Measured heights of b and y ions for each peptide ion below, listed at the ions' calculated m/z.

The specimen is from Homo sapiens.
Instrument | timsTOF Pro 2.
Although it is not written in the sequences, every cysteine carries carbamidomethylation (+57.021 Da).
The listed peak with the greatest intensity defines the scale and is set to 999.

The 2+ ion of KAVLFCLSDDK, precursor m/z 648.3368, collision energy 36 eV
1167.571 <357>(y10) 1096.534 <442>(y9)
1034.534 <400>(b9) 997.466 <592>(y8)
884.382 <999>(y7) 737.313 <535>(y6)
577.283 <300>(y5) 559.360 <442>(b5)
464.199 <614>(y4) 412.292 <428>(b4)
377.167 <414>(y3) 262.140 <963>(y2)

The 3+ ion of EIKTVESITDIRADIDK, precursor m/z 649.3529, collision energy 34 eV
1246.664 <224>(y11) 1046.548 <408>(y9)
945.500 <304>(y8) 852.462 <895>(y15 2+)
788.415 <711>(y14 2+) 737.891 <663>(y13 2+)
728.904 <328>(b13 2+) 688.357 <663>(y12 2+)
523.777 <599>(y9 2+) 415.740 <887>(y7 2+)
375.224 <999>(y3) 371.229 <512>(b3)

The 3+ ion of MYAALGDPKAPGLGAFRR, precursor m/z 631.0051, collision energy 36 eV
1560.788 <42>(b16) 1072.637 <84>(y10)
944.542 <380>(y9) 880.484 <342>(y17 2+)
873.505 <577>(y8) 798.952 <286>(y16 2+)
780.898 <333>(b16 2+) 763.434 <999>(y15 2+)
727.915 <671>(y14 2+) 719.431 <253>(y6)
671.373 <811>(y13 2+) 642.862 <314>(y12 2+)
606.347 <497>(y5) 585.349 <957>(y11 2+)
550.269 <281>(b5) 472.775 <347>(y9 2+)
437.256 <436>(y8 2+) 437.185 <328>(b4)
366.148 <441>(b3) 295.111 <225>(b2)

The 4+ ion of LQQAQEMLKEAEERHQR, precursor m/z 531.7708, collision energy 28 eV
1054.502 <421>(y8) 877.934 <497>(y14 2+)
842.920 <394>(b14 2+) 842.415 <330>(y13 2+)
778.386 <999>(y12 2+) 713.865 <540>(y11 2+)
700.348 <362>(b12 2+) 698.347 <367>(b6)
648.344 <313>(y10 2+) 596.338 <205>(y4)
591.802 <275>(y9 2+) 527.755 <513>(y8 2+)
463.234 <481>(y7 2+) 441.246 <146>(b4)
363.194 <626>(y5 2+) 303.178 <297>(y2)

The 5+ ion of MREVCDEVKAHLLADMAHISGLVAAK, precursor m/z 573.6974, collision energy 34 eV
1218.561 <493>(b10) 1182.567 <389>(b21 2+)
1147.523 <339>(b9) 1019.428 <296>(b8)
985.468 <999>(b17 2+) 949.950 <358>(b16 2+)
920.360 <321>(b7) 895.536 <721>(y9)
884.429 <697>(b15 2+) 826.916 <321>(b14 2+)
791.397 <314>(b13 2+) 791.317 <68>(b6)
758.477 <500>(y8) 734.855 <542>(b12 2+)
678.313 <604>(b11 2+) 676.291 <321>(b5)
645.393 <351>(y7) 642.342 <598>(y13 2+)
606.824 <123>(y12 2+) 558.361 <389>(y6)
549.310 <925>(y11 2+) 516.260 <351>(b4)
501.340 <389>(y5) 448.272 <561>(y9 2+)
417.191 <611>(b3)